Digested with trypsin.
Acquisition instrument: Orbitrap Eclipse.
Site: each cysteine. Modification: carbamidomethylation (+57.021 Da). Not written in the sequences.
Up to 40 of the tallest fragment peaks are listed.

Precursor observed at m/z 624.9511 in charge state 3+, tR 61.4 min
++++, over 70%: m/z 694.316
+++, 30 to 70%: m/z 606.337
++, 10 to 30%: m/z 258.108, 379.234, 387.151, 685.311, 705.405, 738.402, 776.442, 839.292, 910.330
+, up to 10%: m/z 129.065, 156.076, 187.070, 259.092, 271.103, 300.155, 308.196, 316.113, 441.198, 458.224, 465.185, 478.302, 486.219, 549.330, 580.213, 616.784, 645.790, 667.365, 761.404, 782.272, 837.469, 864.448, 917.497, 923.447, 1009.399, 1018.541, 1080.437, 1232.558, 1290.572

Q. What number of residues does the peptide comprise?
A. A total of 19 residues.

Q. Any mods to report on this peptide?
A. No modifications to list.

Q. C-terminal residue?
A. The residue is histidine (H).

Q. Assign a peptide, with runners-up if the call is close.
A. AGEEVPPLAVAGSDDGHDH
Match confidence: 0.99
Runners-up: none in contention

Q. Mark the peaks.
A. 129.065 = b2; 156.076 = y1; 187.070 = GE internal; 258.108 = b3; 259.092 = EE internal; 271.103 = y2; 308.196 = PPL internal; 316.113 = GEE internal; 379.234 = PPLA internal; 387.151 = b4; 458.224 = a5; 465.185 = y4; 478.302 = PPLAV internal; 486.219 = b5; 580.213 = y5; 645.790 = y13²⁺; 685.311 = y14-H2O²⁺; 694.316 = y14²⁺; 782.272 = y7; 839.292 = y8; 864.448 = b9; 910.330 = y9; 1009.399 = y10; 1080.437 = y11; 1290.572 = y13

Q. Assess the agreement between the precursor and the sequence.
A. The calculated value is m/z 624.9501, and the resulting error is +1.5 ppm.